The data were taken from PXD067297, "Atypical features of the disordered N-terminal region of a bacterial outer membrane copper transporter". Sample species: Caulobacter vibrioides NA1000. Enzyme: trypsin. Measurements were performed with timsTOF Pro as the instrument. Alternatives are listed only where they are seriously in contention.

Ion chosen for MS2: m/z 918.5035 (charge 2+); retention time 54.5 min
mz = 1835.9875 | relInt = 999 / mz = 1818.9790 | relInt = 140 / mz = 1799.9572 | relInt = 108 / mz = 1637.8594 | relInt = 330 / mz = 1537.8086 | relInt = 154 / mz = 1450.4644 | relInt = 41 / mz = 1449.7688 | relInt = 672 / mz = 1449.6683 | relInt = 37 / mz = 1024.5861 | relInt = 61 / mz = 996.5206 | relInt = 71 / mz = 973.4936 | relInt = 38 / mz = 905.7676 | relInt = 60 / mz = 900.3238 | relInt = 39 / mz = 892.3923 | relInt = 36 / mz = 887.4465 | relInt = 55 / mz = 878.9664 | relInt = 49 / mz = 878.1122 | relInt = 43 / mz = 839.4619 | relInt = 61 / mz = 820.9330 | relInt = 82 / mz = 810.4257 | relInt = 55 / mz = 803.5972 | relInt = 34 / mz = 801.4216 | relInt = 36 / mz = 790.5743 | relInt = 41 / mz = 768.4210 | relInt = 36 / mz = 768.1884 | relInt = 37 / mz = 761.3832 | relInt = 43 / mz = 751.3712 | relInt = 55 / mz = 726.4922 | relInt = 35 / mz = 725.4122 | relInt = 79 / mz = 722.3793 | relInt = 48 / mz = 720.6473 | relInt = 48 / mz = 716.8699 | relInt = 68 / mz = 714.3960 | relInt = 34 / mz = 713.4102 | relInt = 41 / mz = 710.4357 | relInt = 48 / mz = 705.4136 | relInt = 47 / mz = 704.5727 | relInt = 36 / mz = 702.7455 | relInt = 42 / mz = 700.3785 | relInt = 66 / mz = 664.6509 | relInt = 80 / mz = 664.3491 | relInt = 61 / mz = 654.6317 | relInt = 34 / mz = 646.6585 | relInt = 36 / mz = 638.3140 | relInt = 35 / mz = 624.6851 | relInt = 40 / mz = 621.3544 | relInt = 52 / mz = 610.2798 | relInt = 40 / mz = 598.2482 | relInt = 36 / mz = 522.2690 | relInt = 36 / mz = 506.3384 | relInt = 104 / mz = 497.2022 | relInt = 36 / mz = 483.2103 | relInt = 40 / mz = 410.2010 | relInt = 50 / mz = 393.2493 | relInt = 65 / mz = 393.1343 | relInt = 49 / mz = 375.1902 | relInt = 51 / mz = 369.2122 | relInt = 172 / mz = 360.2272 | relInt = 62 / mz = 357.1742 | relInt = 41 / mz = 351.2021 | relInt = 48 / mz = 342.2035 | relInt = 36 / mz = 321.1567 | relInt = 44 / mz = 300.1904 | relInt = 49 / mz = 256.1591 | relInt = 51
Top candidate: VVTSPSQNLAAFDLFVK
How sure: 99%
Chemical formula: C85H134N20O25
Calculated monoisotopic mass: 1834.9829 Da
Share of listed intensity explained: 51%
Backbone bonds with an ion: 8 of 16
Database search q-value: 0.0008
Protein match: Peptidase, M16 family (CCNA_02721, A0A0H3CCX1)
Taxon: Caulobacter vibrioides
Order not fixed by the main ion series: P5-A10, F15-K17
Fragment ions:
300.1904	b3+
360.2272	int. LFV
369.2122	b4-H2O+
393.2493	y3+
506.3384	y4+
621.3544	y5+
716.8699	y13-NH3++
768.4210	y6+
810.4257	y15-H2O++
839.4619	y7+
1449.7688	y13+
1637.8594	y15+
1835.9875	p+